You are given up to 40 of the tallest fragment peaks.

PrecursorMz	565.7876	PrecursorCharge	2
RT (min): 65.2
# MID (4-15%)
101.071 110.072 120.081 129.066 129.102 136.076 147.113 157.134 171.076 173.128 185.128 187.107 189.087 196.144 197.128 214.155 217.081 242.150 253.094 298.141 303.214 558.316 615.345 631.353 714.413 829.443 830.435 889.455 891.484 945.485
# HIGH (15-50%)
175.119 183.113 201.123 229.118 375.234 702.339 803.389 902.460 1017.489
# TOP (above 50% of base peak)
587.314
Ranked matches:
1) LDVTDPDSIR [99%]
Modifications: none | Intensity explained: 56% | Bond coverage: 7 of 9 | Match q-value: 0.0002 | Measured neutral mass: 1129.561 Da
Marked peaks: y1 (175.119), TD-CO internal (189.087), a2 (201.123), TD internal (217.081), b2 (229.118), y3 (375.234), y5 (587.314), y6 (702.339), y7 (803.389), y8 (902.460), y9 (1017.489)

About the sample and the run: Proteolysis was carried out with trypsin. Fragmentation by HCD; spectra measured on Q Exactive HF.